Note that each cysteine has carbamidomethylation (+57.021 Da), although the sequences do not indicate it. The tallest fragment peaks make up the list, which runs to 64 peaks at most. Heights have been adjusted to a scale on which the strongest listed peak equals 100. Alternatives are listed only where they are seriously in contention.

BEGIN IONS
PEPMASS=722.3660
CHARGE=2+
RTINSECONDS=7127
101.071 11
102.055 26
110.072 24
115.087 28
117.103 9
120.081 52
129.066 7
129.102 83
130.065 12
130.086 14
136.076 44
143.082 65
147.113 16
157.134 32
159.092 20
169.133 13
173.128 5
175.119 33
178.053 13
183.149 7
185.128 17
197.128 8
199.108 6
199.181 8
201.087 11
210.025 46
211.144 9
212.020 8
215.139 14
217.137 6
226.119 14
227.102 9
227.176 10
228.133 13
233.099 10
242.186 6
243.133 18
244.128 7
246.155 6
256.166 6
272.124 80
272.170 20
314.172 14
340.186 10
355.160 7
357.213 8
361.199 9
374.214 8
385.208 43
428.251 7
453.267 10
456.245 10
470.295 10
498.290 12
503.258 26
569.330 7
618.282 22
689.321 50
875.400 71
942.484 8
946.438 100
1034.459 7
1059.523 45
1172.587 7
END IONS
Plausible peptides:
- AAELLAWADEQAR, probability 0.99
Modified residues: none
Elemental formula: C63H98N18O21
Calculated monoisotopic mass: 1442.7154 Da
Bond coverage: 11 of 12
Organism: Homo sapiens
Neutral mass: 1442.717 Da
Stretches of unproven order: none
Labelled peaks: 946.438 (y8+); 272.124 (b3+); 875.400 (y7+); 143.082 (b2+); 689.321 (y6+); 1059.523 (y9+); 385.208 (b4+); 175.119 (y1+); 157.134 (internal LA-CO); 115.087 (a2+); 102.055 (E immonium); 503.258 (y4+); 618.282 (y5+); 159.092 (W immonium); 243.133 (internal EL); 185.128 (internal LA); 215.139 (internal EL-CO); 314.172 (internal AEL); 498.290 (b5+); 101.071 (Q immonium); 201.087 (internal AE); 227.176 (internal LL); 470.295 (a5+); 357.213 (a4+); 374.214 (y3+); 199.181 (internal LL-CO); 569.330 (b6+); 244.128 (a3+); 246.155 (y2+)

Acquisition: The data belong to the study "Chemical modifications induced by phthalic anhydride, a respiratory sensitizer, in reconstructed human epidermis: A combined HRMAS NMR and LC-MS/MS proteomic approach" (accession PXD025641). Material from Homo sapiens was analysed. Sample conditions: material: reconstructed human epidermis; treatment: phthalic anhydride (13C). Protein digestion was performed with trypsin. Instrument used: Q Exactive HF.